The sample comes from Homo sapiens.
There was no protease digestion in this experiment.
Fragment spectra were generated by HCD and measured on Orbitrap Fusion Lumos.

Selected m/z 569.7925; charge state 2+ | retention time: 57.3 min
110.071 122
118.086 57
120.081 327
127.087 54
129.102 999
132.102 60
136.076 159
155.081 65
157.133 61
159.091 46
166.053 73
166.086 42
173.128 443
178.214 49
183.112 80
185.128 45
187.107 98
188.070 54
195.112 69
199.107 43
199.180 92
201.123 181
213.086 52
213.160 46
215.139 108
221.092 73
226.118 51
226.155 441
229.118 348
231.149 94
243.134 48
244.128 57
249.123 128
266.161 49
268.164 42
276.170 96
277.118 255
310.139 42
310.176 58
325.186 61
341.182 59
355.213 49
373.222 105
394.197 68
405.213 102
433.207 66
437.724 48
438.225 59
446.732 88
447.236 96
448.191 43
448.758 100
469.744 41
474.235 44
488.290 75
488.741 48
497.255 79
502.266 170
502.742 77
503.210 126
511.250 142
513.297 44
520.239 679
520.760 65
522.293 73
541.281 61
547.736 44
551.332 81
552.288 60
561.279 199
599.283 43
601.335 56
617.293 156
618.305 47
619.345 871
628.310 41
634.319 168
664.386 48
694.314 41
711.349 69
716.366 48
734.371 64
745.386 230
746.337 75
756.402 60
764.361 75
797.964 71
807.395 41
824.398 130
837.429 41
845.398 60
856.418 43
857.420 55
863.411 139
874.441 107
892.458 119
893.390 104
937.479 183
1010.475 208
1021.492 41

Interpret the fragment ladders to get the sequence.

The neutral mass calculated from the precursor m/z 569.7925 and charge 2+ is 1137.570 Da.

y ions in order from the C-terminus, measured from water plus a proton (19.018):
y1 118.086: +99.068 = V
y3 394.197: +276.111 = a gap consistent with E + F
y4 522.293: +128.096 = K
y5 619.345: +97.052 = P
y6 734.371: +115.026 = D
y7 863.411: +129.040 = E
y8 1010.475: +147.064 = F
Spacing between the final y ion and MH+: 128.10 = K

For the b series, read from the N-terminus and start from a proton (1.007):
b2 276.170: +275.163 = a gap consistent with F + K
b3 405.213: +129.043 = E
b4 520.239: +115.026 = D
b5 617.293: +97.054 = P
b6 745.386: +128.093 = K
b7 892.458: +147.072 = F
b8 1021.492: +129.034 = E
Step from the last b ion to MH+ less water: 99.08 = V

The peptide matched here is KFEDPKFEV; its mass is calculated as 1137.571 Da.

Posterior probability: 99%
Labelled peaks: 118.09 (y1), 394.20 (y3), 522.29 (y4), 619.35 (y5), 310.18 (y5++), 734.37 (y6), 863.41 (y7), 1010.48 (y8), 276.17 (b2), 405.21 (b3), 520.24 (b4), 617.29 (b5), 745.39 (b6), 892.46 (b7), 446.73 (b7++), 1021.49 (b8), 511.25 (b8++), 229.12 (y2-H2O), 601.34 (y5-H2O), 716.37 (y6-H2O), 845.40 (y7-H2O), 503.21 (b4-NH3), 599.28 (b5-H2O), 874.44 (b7-H2O), 437.72 (b7-H2O++), 502.74 (b8-NH3++), 561.28 (prec-NH3++), 213.09 (int(DP)), 226.16 (int(PK)), 249.12 (int(FE-CO)), 277.12 (int(FE)), 341.18 (int(DPK)), 373.22 (int(PKF)), 502.27 (int(PKFE)), 120.08 (Imm-F), 447.24 (b7++ isotope)